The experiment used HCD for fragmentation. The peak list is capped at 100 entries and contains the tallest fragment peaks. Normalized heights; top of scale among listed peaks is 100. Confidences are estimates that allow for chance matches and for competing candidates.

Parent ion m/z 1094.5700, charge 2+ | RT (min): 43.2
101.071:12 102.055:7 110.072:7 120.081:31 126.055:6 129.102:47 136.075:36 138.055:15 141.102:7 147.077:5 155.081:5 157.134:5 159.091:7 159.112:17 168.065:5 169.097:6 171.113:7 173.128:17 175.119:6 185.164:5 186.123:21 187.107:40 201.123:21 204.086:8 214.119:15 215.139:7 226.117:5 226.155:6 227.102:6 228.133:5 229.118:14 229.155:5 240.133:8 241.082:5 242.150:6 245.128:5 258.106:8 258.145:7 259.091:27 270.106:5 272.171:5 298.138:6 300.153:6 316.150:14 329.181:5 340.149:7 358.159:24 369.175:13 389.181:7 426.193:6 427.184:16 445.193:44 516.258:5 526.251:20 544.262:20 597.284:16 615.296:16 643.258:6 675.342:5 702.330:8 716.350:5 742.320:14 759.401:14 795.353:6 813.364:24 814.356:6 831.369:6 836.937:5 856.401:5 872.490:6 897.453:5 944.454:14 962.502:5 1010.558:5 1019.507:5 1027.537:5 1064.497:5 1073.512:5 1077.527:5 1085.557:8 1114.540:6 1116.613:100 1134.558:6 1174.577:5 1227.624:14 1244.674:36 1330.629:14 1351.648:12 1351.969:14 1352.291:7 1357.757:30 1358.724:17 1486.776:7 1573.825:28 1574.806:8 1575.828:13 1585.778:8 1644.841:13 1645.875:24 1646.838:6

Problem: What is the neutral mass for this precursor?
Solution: 2187.125 Da, which is the difference m/z − 1.00728 multiplied by 2.

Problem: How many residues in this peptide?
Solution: Its length is 22 residues.

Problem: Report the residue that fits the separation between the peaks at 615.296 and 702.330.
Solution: Gap: 87.034 | Match: serine (S) | Residue mass: 87.032

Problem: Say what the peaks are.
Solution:
147.077  y(2) +GA
759.401  y(9)
872.490  y(10) +L
1116.613  y(12) +PF
1244.674  y(13) +Q
1357.757  y(14) +I
1486.776  y(15) +E
1573.825  y(16) +S
1644.841  y(17) +A
187.107  b(2) +SV
316.150  b(3) +E
445.193  b(4) +E
544.262  b(5) +V
615.296  b(6) +A
702.330  b(7) +S
831.369  b(8) +E
944.454  b(9) +I
169.097  b(2)-H2O
298.138  b(3)-H2O
427.184  b(4)-H2O
526.251  b(5)-H2O
597.284  b(6)-H2O
813.364  b(8)-H2O
159.112  a(2)
1085.557  parent-H2O++
171.113  int. VA
173.128  int. SI-CO
201.123  int. SI
226.117  int. QP
229.118  int. VE
240.133  int. VAS-H2O
241.082  int. EE-H2O
242.150  int. IQ
245.128  int. PF
258.145  int. VAS
259.091  int. EE
300.153  int. EVA
329.181  int. AGSI
340.149  int. VEE-H2O
358.159  int. VEE
101.071  imm. Q
102.055  imm. E
120.081  imm. F

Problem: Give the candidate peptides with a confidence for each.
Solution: SVEEVASEIQPFLRGAGSIAGA 99%

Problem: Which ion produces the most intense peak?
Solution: m/z 1116.613 = y(12); the last 12 residues (PFLRGAGSIAGA), charge 1+.

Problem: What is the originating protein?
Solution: Desmoplakin (DSP, P15924), residues 2000 to 2021.

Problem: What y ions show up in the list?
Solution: y2, y9, y10, y12, y13, y14, y15, y16 and y17.